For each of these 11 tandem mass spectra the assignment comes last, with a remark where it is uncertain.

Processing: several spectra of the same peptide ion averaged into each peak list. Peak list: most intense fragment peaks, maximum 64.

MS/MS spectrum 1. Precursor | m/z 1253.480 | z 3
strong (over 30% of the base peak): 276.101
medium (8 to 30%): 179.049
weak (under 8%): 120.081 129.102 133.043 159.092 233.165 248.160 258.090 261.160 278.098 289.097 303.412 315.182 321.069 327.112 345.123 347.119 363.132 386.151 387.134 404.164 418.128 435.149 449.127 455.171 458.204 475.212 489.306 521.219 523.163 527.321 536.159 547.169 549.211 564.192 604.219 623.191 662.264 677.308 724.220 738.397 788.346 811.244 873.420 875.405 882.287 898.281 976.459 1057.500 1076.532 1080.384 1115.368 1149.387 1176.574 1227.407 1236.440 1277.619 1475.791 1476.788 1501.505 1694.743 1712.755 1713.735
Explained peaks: y2 at 276.101; y1 at 179.049; imm(C(cam)) at 133.043; y12 at 1501.505; y3-H2O at 386.151; int. C[Carbamidomethyl]C[Carbamidomethyl]Q at 449.127; b15 at 1712.755; y7 at 898.281; b10 at 1176.574; y3-NH3 at 387.134; b4 at 549.211; y3 at 404.164; b15 isotope at 1713.735; b3 at 363.132; int. C[Carbamidomethyl]Q at 289.097; y4-NH3 at 547.169; b8 at 976.459; b11 at 1277.619; b5 at 677.308; int. WK at 315.182; int. SC[Carbamidomethyl]C[Carbamidomethyl]Q at 536.159; int. PC[Carbamidomethyl]C[Carbamidomethyl] at 418.128; y6 at 811.244; b3-H2O at 345.123; y5 at 724.220; y4 at 564.192; y2-H2O at 258.090; a4 at 521.219; b9-H2O at 1057.500; int. PSC[Carbamidomethyl]C[Carbamidomethyl]V at 604.219; int. C[Carbamidomethyl]WK at 475.212; int. C[Carbamidomethyl]W at 347.119; int. C[Carbamidomethyl]C[Carbamidomethyl] at 321.069; b15-H2O at 1694.743; imm(W) at 159.092; b7 at 875.405
Candidate peptides:
  TTC[Carbamidomethyl]WKPTTVTTC[Carbamidomethyl]SSTPC[Carbamidomethyl]C[Carbamidomethyl]QPSC[Carbamidomethyl]C[Carbamidomethyl]VSSC[Carbamidomethyl]C[Carbamidomethyl]QPC[Carbamidomethyl] - 99%

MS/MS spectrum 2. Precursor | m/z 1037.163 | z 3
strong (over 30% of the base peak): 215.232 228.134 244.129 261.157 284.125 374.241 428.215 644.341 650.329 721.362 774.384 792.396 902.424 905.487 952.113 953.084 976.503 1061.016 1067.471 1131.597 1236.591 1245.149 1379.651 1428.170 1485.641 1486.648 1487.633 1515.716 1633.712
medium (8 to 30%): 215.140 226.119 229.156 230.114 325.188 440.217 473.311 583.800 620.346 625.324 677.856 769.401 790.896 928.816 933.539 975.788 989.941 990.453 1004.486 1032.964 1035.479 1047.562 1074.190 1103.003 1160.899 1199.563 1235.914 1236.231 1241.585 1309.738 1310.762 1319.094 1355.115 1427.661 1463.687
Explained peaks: y8-H2O at 774.384; y8 at 792.396; y10 at 976.503; b19²⁺ at 1067.471; y9 at 905.487; y6 at 650.329; y7 at 721.362; b20²⁺ at 1103.003; y11 at 1047.562; b10-H2O²⁺ at 583.800; b12²⁺ at 677.856
Candidate peptides:
  TRYPHIDTLSLGMSDDMEAAIAAGSTMVR - 90%

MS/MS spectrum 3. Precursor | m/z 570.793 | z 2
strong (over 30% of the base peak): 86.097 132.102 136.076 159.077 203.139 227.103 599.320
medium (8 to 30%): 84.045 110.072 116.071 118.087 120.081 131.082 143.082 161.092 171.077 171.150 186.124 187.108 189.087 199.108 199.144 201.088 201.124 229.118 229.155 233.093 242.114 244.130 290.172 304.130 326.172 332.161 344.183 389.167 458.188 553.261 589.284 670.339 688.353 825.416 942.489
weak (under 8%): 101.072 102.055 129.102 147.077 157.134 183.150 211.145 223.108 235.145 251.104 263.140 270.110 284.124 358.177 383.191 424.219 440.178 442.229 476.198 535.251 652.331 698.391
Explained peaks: imm(L/I) at 86.097; y1 at 132.102; imm(Y) at 136.076; y2 at 203.139; b2 at 189.087; a2 at 161.092; b3-H2O at 242.114; b2-H2O at 171.077; b6 at 589.284; b5-H2O at 458.188; b4 at 389.167; y3 at 290.172; imm(E-H2O) at 84.045; b7-H2O at 670.339; b7 at 688.353; imm(E) at 102.055; b5 at 476.198
Candidate peptides:
  STAESIVYSAL - 99%

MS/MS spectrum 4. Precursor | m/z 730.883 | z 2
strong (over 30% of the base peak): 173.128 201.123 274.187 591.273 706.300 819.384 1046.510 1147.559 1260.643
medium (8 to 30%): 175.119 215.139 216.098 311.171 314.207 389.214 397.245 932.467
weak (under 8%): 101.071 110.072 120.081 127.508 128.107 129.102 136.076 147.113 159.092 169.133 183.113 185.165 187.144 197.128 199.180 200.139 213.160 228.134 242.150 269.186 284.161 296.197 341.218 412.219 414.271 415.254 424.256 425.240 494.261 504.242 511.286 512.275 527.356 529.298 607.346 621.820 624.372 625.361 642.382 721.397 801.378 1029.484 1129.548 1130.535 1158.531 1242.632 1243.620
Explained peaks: a2 at 173.128; b2 at 201.123; y7 at 819.384; y2 at 274.187; y10 at 1147.559; y6 at 706.300; y9 at 1046.510; y11 at 1260.643; y5 at 591.273; y8 at 932.467; b3 at 314.207; y1 at 175.119; int. LT at 215.139; y3 at 389.214; int. TN at 216.098; b4-H2O at 397.245; int. LT-CO at 187.144; b4 at 415.254; int. LT-H2O at 197.128; b5-H2O at 511.286; int. NL-CO at 200.139; b6 at 642.382; b6-H2O at 624.372; y9-NH3 at 1029.484; y11-NH3 at 1243.620; int. NL at 228.134; y10-NH3 at 1130.535; b3-H2O at 296.197; b5-NH3 at 512.275; b6-NH3 at 625.361; y11-H2O²⁺ at 621.820; y4 at 504.242; int. VL-CO at 185.165; y11-H2O at 1242.632; b5 at 529.298; int. VL at 213.160; y10-H2O at 1129.548; b2-H2O at 183.113; y7-H2O at 801.378; int. NLL at 341.218
Candidate peptides:
  TVLTNLLDSDDVR - 99%

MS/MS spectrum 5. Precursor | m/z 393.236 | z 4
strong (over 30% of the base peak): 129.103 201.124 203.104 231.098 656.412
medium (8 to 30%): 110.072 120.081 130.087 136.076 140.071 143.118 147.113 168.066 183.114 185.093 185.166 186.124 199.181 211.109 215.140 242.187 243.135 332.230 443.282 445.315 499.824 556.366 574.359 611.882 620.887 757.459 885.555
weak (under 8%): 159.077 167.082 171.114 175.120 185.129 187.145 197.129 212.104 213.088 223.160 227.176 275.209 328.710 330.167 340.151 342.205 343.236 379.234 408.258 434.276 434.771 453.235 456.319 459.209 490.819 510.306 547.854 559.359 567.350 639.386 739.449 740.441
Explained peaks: y1-H2O at 129.103; a2 at 203.104; b2 at 231.098; y6 at 656.412; y7 at 757.459; y3 at 332.230; y11²⁺ at 620.887; y1 at 147.113; y10²⁺ at 556.366; y8²⁺ at 443.282; y9²⁺ at 499.824; int. LK at 242.187; int. LL-CO at 199.181; y11-H2O²⁺ at 611.882; y8 at 885.555; y4 at 445.315; int. LG-CO at 143.118; int. GK at 186.124; y1-NH3 at 130.087; int. EL-CO at 215.140; int. EL at 243.135; y7-H2O at 739.449; y6²⁺ at 328.710; b2-H2O at 213.088; b3 at 330.167; y8-NH3²⁺ at 434.771; b4 at 459.209; y9-H2O²⁺ at 490.819; y7-H2O isotope at 740.441; y5 at 559.359; int. VEL at 342.205; y6-NH3 at 639.386; y8-H2O²⁺ at 434.276; int. PNLGK at 510.306; int. PN at 212.104; int. LL at 227.176; int. LG at 171.114; y7²⁺ at 379.234; int. LLKT at 456.319; y2 at 275.209; y4²⁺ at 223.160; y10-NH3²⁺ at 547.854; int. LKT at 343.236
Candidate peptides:
  TEVELLKTPNLGKK - 99%

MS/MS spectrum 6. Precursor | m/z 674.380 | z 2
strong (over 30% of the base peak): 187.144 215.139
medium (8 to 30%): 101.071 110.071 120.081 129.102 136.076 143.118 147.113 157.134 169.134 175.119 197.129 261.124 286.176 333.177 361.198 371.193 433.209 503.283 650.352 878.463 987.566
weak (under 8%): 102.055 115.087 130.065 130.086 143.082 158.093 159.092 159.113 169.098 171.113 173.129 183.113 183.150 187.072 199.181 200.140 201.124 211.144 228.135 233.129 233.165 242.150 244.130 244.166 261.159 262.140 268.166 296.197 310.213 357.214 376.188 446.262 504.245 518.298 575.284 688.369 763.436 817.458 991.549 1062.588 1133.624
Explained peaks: a2 at 187.144; b2 at 215.139; b3 at 286.176; imm(F) at 120.081; y5 at 503.283; y3 at 333.177; y1-H2O at 129.102; y1 at 147.113; b2-H2O at 197.129; y6 at 650.352; y8 at 878.463; int. DLFG at 433.209; int. AAID at 371.193; int. GI-CO at 143.118; y2 at 262.140; y1-NH3 at 130.086; y11 at 1133.624; y7 at 763.436; int. GI at 171.113; b4 at 357.214; y4 at 446.262; y9 at 991.549; int. LF-CO at 233.165; y10 at 1062.588; int. LF at 261.159; int. GIA at 242.150; b3-H2O at 268.166; int. AA at 143.082; int. AD at 187.072; int. DLF at 376.188; int. AA-CO at 115.087; y2-H2O at 244.130
Candidate peptides:
  TLAAIDLFGIADK - 99%

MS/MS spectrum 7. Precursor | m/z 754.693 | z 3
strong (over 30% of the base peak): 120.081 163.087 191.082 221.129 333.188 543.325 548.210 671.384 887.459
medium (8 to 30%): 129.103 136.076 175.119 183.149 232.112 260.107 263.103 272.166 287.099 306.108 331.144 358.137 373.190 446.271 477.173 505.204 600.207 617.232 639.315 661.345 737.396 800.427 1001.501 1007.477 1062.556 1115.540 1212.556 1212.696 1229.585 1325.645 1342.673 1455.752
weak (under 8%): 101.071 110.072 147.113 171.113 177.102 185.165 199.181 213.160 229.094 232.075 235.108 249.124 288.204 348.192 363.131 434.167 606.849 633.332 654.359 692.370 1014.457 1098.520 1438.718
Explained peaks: imm(F) at 120.081; a2 at 221.129; y1 at 175.119; y18²⁺ at 1007.477; y6 at 661.345; imm(H) at 110.072; imm(Q) at 101.071; b2 at 249.124
Candidate peptides:
  TFTDMQQVDHDALVQAMVGR - 60%

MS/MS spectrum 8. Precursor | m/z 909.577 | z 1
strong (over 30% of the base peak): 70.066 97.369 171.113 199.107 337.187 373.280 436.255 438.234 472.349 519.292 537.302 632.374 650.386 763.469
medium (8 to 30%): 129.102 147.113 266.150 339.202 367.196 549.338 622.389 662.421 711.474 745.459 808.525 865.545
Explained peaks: b6 at 537.302; b7 at 650.386; a2 at 171.113; int. PPAAV at 436.255; int. PPAA at 337.187; b8 at 763.469; b5 at 438.234; b2 at 199.107; imm(P) at 70.066; b6-H2O at 519.292; b7-H2O at 632.374; y3 at 373.280; y4 at 472.349; int. PPA at 266.150; y7 at 711.474; int. PPAAVL at 549.338; b8-H2O at 745.459; a4 at 339.202; y8 at 808.525; a7 at 622.389; y1 at 147.113; b4 at 367.196; y1-H2O at 129.102
Candidate peptides:
  TPPAAVLLK - 99%

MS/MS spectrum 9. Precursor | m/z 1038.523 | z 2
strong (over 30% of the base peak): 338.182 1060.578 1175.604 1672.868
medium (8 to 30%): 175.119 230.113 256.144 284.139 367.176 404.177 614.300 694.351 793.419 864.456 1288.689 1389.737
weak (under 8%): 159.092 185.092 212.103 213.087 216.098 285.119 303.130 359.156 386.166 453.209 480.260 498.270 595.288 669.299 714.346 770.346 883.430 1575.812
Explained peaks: y10 at 1060.578; y2 at 338.182; y11 at 1175.604; y15 at 1672.868; y6 at 694.351; int. PW at 284.139; y13 at 1389.737; y12 at 1288.689; b4 at 404.177; y8 at 864.456; int. PW-CO at 256.144; y7 at 793.419; y1 at 175.119; int. QT at 230.113; int. DP at 213.087; b4-H2O at 386.166; b3 at 303.130; int. QT-H2O at 212.103; int. DP-CO at 185.092; imm(W) at 159.092; y14 at 1575.812; b3-H2O at 285.119; y3 at 453.209; b7-H2O at 770.346; int. PWTL at 498.270; b8-H2O at 883.430; b6-H2O at 669.299; int. SQ at 216.098
Candidate peptides:
  SSQTPWTLDPVAVGALDYR - 99%

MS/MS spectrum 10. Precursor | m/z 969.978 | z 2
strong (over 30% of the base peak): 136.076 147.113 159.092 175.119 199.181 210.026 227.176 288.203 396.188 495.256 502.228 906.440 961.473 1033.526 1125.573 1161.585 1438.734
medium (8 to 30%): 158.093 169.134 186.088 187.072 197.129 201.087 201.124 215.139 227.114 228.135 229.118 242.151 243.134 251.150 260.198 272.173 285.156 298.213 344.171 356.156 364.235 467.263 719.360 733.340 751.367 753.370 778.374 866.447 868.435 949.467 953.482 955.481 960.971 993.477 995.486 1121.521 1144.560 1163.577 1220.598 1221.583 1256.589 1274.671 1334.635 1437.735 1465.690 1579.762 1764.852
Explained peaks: y1 at 175.119; imm(Y) at 136.076; precursor-NH3²⁺ at 961.473; b7 at 906.440; imm(W) at 159.092; y9 at 1161.585; y8 at 1033.526; b4 at 502.228; y11 isotope at 1438.734; y11 at 1437.735; y10 at 1274.671; y2-NH3 at 344.171; b2-NH3 at 227.114; precursor-H2O²⁺ at 960.971; b3-NH3 at 356.156; int. LQ at 242.151; b11 at 1334.635; b10 at 1220.598; b9 at 1121.521; y5 at 719.360; b8 at 993.477; y1-NH3 at 158.093; b6 at 778.374; b12²⁺ at 733.340; b12 at 1465.690; y9-NH3 at 1144.560; b10 isotope at 1221.583; b14 at 1764.852; int. QV at 228.135
Candidate peptides:
  SREEYLQSQVNMLWR - 99%

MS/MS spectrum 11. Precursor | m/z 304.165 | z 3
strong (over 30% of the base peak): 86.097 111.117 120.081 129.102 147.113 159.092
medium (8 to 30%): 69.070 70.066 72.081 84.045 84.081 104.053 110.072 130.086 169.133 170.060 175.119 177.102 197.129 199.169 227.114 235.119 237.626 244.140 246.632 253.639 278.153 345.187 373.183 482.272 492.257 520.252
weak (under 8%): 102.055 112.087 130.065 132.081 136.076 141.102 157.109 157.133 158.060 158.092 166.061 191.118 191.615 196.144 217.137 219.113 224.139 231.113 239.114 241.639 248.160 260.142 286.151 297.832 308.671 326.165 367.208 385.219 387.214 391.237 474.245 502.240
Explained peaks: imm(F) at 120.081; imm(L/I) at 86.097; y1 at 147.113; y1-H2O at 129.102; b3 at 373.183; y1-NH3 at 130.086; imm(K-NH3) at 84.081; y2 at 278.153; a4 at 492.257; b2-NH3 at 227.114; b4 at 520.252; imm(M) at 104.053; b2 at 244.140; a3 at 345.187; imm(E-H2O) at 84.045; imm(E) at 102.055; y3 at 391.237; b4-H2O at 502.240; imm(R-NH3) at 112.087; y2-H2O at 260.142
Candidate peptides:
  SREFLMK - 99%

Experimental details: Derived from Escherichia coli. Spectra were acquired by HCD fragmentation.